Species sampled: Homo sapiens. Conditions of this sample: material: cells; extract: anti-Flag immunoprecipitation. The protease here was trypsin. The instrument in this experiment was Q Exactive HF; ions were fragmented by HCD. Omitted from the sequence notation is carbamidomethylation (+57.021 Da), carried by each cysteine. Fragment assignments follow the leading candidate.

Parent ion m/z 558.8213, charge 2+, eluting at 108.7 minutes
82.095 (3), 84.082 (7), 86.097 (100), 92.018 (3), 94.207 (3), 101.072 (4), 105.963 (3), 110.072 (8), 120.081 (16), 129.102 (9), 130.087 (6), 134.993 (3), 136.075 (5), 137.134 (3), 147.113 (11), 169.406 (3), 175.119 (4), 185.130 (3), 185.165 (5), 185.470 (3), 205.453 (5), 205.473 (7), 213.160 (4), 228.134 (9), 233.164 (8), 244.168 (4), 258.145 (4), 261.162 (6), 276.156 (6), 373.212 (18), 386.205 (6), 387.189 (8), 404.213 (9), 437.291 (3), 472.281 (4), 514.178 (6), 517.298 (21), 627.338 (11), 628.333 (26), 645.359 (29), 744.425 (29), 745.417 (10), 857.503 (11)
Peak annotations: 147.113 y1 +K; 276.156 y2 +E; 404.213 y3 +Q; 517.298 y4 +L; 645.359 y5 +Q; 472.281 b4; 129.102 y1-H2O; 130.087 y1-NH3; 258.145 y2-H2O; 386.205 y3-H2O; 387.189 y3-NH3; 628.333 y5-NH3; 84.082 imm K-NH3; 86.097 imm L/I; 101.072 imm Q
Call: KTLEQLQEK (prob. 0.99)
Theoretical neutral mass: 1115.6186 Da | Mass error: +8.4 ppm | Backbone bonds with an ion: 5 of 8 | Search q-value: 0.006 | Species: Homo sapiens | Precursor neutral mass: 1115.628 Da | Residues the ladder does not order: K1-E4